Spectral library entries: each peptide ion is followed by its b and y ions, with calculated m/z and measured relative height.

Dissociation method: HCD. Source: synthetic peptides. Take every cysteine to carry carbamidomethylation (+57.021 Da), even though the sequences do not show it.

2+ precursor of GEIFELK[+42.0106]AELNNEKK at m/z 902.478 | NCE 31
147.113 7 [y1]
187.071 22 [b2]
275.208 14 [y2]
300.155 55 [b3]
404.250 5 [y3]
447.224 13 [b4]
518.293 14 [y4]
530.271 1 [b9^2]
576.266 24 [b5]
614.848 13 [y10^2]
632.336 22 [y5]
679.370 6 [y11^2]
689.350 12 [b6]
745.420 30 [y6]
752.904 23 [y12^2]
809.446 7 [y13^2]
859.456 8 [b7]
874.463 42 [y7]
930.493 5 [b8]
945.500 100 [y8]
1059.536 2 [b9]
1115.605 82 [y9]
1228.690 59 [y10]
1357.732 40 [y11]
1504.801 22 [y12]
1617.885 1 [y13]

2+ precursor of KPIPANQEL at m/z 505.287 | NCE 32
132.102 34 [y1]
218.650 3 [b4^2]
226.155 20 [b2]
254.168 2 [b5^2]
261.145 3 [y2]
311.190 14 [b6^2]
339.239 100 [b3]
375.219 9 [b7^2]
389.203 1 [y3]
436.292 5 [b4]
439.740 2 [b8^2]
503.246 2 [y4]
507.329 22 [b5]
621.372 33 [b6]
671.336 18 [y6]
749.430 48 [b7]
784.420 2 [y7]
878.473 30 [b8]

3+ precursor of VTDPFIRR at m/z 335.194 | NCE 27
175.119 4 [y1]
201.123 1 [b2]
344.716 100 [y5^2]
402.230 6 [y6^2]
444.304 1 [y3]
452.754 25 [y7^2]
591.373 2 [y4]
688.425 2 [y5]

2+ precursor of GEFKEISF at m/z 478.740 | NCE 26
166.086 100 [y1]
187.071 37 [b2]
253.118 63 [y2]
591.277 15 [b5]
623.340 15 [y5]
704.361 49 [b6]
770.408 78 [y6]
791.393 48 [b7]

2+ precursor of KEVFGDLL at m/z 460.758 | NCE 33
132.102 98 [y1]
245.186 16 [y2]
258.145 12 [b2]
357.213 25 [b3]
504.282 20 [b4]
561.303 13 [b5]
564.303 2 [y5]
676.330 100 [b6]
789.414 27 [b7]